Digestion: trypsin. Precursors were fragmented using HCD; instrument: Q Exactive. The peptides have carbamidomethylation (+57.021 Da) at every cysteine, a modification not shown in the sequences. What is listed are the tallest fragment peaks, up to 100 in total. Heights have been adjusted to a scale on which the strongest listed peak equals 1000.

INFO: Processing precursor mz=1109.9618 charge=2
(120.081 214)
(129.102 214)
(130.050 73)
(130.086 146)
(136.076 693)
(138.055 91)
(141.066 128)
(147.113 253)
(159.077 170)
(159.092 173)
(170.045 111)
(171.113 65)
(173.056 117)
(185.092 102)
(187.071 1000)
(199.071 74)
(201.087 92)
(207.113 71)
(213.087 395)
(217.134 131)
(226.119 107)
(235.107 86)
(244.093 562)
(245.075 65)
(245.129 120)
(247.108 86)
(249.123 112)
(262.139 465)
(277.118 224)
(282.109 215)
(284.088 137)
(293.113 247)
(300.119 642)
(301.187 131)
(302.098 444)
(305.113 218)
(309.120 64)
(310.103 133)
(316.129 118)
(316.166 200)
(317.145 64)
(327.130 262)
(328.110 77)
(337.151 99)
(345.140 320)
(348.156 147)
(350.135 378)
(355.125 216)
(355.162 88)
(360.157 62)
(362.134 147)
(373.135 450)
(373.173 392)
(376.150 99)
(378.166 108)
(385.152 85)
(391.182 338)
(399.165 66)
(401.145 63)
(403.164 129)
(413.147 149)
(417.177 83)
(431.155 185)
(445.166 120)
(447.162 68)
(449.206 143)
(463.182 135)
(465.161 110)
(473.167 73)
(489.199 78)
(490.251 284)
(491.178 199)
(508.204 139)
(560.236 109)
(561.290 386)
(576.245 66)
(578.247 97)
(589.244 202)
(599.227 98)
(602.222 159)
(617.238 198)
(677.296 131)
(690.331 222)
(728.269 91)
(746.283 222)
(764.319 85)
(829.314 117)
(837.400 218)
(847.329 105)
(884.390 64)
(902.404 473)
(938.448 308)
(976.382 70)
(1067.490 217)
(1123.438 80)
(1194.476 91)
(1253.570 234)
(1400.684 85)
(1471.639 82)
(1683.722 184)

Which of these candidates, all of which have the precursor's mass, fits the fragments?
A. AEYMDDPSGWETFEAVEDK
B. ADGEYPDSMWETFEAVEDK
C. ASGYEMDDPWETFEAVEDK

Candidate B: ADGEYPDSMWETFEAVEDK.

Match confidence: near certain
Fragment assignments: 147.113 [y1] | 262.139 [y2] | 391.182 [y3] | 490.251 [y4] | 561.290 [y5] | 690.331 [y6] | 837.400 [y7] | 938.448 [y8] | 1067.490 [y9] | 1253.570 [y10] | 1471.639 [y12] | 1683.722 [y14] | 187.071 [b2] | 244.093 [b3] | 373.135 [b4] | 129.102 [y1-18] | 130.086 [y1-17] | 373.173 [y3-18] | 355.125 [b4-18] | 159.077 [a2] | 345.140 [a4] | 282.109 [int(PDS-18)] | 284.088 [int(DGE-18)] | 300.119 [int(PDS)] | 302.098 [int(DGE)] | 348.156 [int(FEA)] | 350.135 [int(GEY)] | 360.157 [int(ETF-18)] | 376.150 [int(YPD)] | 378.166 [int(ETF)] | 399.165 [int(WET-18)] | 417.177 [int(WET)] | 449.206 [int(TFEA)] | 463.182 [int(YPDS)] | 465.161 [int(DGEY)] | 617.238 [int(PDSMW)] | 746.283 [int(PDSMWE)] | 120.081 [imm(F)] | 136.076 [imm(Y)] | 159.092 [imm(W)]